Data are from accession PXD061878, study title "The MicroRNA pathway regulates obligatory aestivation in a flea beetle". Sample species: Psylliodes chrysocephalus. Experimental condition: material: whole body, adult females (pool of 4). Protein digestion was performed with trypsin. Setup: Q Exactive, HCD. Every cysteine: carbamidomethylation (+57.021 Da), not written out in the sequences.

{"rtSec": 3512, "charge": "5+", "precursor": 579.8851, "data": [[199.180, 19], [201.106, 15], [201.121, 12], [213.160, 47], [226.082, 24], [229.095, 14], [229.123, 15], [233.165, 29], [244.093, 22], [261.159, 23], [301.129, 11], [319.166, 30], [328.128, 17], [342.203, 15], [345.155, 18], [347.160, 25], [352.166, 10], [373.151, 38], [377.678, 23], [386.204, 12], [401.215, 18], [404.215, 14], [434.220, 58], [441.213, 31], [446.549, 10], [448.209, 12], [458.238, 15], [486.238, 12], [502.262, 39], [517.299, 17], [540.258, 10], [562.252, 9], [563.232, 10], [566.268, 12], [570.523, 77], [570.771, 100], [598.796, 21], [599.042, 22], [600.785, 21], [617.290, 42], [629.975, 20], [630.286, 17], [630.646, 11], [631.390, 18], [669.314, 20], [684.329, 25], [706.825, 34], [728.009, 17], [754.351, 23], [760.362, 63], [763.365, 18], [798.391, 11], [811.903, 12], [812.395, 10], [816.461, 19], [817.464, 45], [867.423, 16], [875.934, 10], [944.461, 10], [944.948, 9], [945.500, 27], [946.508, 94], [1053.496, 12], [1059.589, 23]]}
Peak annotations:
226.082 → b2-H2O
244.093 → b2
373.151 → b3-H2O
377.678 → y6++
401.215 → y3
434.220 → y7++
446.549 → y11+++
486.238 → b4-H2O
502.262 → y4
600.785 → y10++
617.290 → y5
629.975 → y16+++
669.314 → y11++
684.329 → y17+++
728.009 → y18+++
754.351 → y6
811.903 → y14++
875.934 → y15++
944.461 → y16++
1053.496 → y9
Sequence: ENFLLPMYHQVSVHFADLHDTPER - very high, 99%
Chemical formula: C131H191N35O38S
Matched intensity: 30%
Source protein: Acetyl-CoA carboxylase (PSYICH_LOCUS350, A0A9P0CJ11)
Protein positions: 2269-2292
Protein's organism: Psylliodes chrysocephalus
Probably co-isolated: VLEWLIEQK, charge 2, m/z 579.33; its peaks: b2 213.160, b3 342.203, y3 404.215, y4 517.299, y6 816.461, y7 945.500